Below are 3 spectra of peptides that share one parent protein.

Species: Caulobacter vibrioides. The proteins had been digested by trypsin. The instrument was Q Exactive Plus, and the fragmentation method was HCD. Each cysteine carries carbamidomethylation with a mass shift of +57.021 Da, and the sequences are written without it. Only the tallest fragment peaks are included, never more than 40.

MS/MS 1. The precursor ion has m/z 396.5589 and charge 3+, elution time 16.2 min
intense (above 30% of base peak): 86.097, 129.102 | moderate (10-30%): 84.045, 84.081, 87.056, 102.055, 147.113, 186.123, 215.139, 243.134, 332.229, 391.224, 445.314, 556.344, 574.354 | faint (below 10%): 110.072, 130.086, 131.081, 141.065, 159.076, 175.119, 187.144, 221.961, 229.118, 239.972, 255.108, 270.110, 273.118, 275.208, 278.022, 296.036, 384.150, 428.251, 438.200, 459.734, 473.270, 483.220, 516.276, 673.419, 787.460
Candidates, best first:
#1 LEGTNVELGKK (0.99)
Peaks accounted for:
147.11  y1
275.21  y2
332.23  y3
445.31  y4
574.35  y5
673.42  y6
787.46  y7
473.27  y9^2
243.13  b2
129.10  y1-H2O
130.09  y1-NH3
556.34  y5-H2O
215.14  a2
131.08  int. GT-CO
141.07  int. GT-H2O
159.08  int. GT
186.12  int. GK
229.12  int. VE
255.11  int. GTN-H2O
273.12  int. GTN
428.25  int. ELGK
84.05  imm E-H2O
84.08  imm K-NH3
86.10  imm L/I
87.06  imm N
102.06  imm E

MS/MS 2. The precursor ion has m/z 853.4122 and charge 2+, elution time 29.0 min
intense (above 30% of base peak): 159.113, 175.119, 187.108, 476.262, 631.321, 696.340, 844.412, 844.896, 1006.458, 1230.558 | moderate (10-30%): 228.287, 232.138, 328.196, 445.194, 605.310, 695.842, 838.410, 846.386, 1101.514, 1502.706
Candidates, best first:
#1 SVEEVRSNAEEMLGR (0.99)
Peaks accounted for:
175.12  y1
232.14  y2
476.26  y4
605.31  y5
1006.46  y9
631.32  y11^2
695.84  y12^2
187.11  b2
445.19  b4
1101.51  b10
1230.56  b11
328.20  y3-NH3
1502.71  y13-NH3
159.11  a2
844.41  prec-H2O^2
844.90  prec-NH3^2

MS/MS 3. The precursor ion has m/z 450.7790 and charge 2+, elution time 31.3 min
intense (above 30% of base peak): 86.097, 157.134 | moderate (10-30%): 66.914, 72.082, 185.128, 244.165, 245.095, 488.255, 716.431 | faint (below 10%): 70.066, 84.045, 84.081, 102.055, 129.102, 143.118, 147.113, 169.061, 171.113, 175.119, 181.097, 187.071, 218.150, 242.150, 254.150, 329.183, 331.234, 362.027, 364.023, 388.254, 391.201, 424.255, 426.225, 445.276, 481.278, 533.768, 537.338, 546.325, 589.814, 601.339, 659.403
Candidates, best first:
#1 ALGLTGGLAK (0.99)
Peaks accounted for:
147.11  y1
218.15  y2
331.23  y3
388.25  y4
445.28  y5
546.33  y6
659.40  y7
716.43  y8
185.13  b2
242.15  b3
129.10  y1-H2O
157.13  a2
143.12  int. LG-CO
171.11  int. LG
329.18  int. GLTG
84.08  imm K-NH3
86.10  imm L/I

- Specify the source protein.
  Succinate--CoA ligase [ADP-forming] subunit beta (sucC, B8GYZ1).

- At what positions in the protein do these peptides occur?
  SVEEVRSNAEEMLGR (75-89), ALGLTGGLAK (176-185), LEGTNVELGKK (359-369).

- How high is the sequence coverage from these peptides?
  Coverage 9% (36/399 residues).